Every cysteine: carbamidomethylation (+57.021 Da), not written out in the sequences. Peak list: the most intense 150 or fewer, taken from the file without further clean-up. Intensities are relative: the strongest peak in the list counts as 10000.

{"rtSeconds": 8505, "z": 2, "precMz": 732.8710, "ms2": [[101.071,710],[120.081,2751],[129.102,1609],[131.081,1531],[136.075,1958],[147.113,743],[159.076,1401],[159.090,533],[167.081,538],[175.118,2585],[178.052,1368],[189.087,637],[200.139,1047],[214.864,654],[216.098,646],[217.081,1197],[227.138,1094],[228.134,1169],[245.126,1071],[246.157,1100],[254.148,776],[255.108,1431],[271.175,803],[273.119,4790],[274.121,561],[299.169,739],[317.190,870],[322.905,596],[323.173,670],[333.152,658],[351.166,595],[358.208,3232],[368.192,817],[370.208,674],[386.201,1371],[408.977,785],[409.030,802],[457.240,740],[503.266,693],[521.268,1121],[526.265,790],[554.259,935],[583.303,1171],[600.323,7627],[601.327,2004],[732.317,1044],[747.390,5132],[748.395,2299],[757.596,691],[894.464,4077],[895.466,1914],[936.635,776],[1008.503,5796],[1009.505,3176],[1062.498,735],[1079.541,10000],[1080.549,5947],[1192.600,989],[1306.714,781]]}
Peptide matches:
1. SAGGIANFFPWAAR 0.99
PTMs: none
Formula: C69H97N19O17
Calculated monoisotopic mass: 1463.7310 Da
Matched intensity: 77%
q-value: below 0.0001
Precursor neutral mass: 1463.727 Da
Stretches of unproven order: S1-A2
Identified fragments: 120.081 imm F, 131.081 a2, 159.076 b2, 159.090 imm W, 175.118 y1, 216.098 b3, 228.134 GGI internal, 245.126 a4, 246.157 y2, 255.108 b4-H2O, 273.119 b4, 274.121 b4 isotope, 299.169 IAN internal, 317.190 y3, 358.208 a5, 368.192 b5-H2O, 386.201 b5, 457.240 b6, 503.266 y4, 554.259 b7-NH3, 583.303 y5-NH3, 600.323 y5, 601.327 y5 isotope, 747.390 y6, 748.395 y6 isotope, 894.464 y7, 895.466 y7 isotope, 1008.503 y8, 1009.505 y8 isotope, 1062.498 y9-NH3, 1079.541 y9, 1080.549 y9 isotope

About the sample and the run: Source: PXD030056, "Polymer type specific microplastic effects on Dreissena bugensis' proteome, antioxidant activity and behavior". In terms of species, the sample is from Dreissena rostriformis bugensis. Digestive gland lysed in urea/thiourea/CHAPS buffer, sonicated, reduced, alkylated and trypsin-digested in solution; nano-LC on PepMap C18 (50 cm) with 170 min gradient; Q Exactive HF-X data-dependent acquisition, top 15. Experimental condition: material: digestive gland. Proteins were subjected to digestion with trypsin. What were the spectra measured on? Q Exactive HF-X.